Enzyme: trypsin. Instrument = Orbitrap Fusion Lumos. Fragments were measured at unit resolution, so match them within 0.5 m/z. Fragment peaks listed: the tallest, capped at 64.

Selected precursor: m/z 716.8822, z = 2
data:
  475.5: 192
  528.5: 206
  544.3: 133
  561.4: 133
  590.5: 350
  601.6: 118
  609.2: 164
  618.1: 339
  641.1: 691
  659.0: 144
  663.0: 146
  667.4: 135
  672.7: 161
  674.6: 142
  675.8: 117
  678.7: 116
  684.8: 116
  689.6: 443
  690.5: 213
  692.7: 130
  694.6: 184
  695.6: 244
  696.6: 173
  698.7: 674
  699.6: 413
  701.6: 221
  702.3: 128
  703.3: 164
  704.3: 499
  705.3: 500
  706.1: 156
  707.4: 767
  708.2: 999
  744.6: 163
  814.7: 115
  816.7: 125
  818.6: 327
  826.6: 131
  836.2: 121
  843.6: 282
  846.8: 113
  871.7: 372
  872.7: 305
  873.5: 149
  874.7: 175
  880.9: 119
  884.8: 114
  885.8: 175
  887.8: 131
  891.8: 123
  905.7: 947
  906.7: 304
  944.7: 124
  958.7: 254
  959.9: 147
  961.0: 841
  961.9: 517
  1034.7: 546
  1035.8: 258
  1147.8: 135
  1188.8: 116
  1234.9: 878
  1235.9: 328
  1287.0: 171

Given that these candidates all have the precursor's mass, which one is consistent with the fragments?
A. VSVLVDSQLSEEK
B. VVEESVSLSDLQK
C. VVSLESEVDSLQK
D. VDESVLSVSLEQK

C; VVSLESEVDSLQK.

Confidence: high, 99%
Fragment assignments: 475.5 is y4, 528.5 is b5, 590.5 is y5, 618.1 is y11 2+, 689.6 is y6, 690.5 is y6 13C, 708.2 is precursor-H2O 2+, 744.6 is b7, 818.6 is y7, 843.6 is b8, 905.7 is y8, 906.7 is y8 13C, 958.7 is b9, 959.9 is b9 13C, 1034.7 is y9, 1035.8 is y9 13C, 1147.8 is y10, 1234.9 is y11, 1235.9 is y11 13C, 1287.0 is b12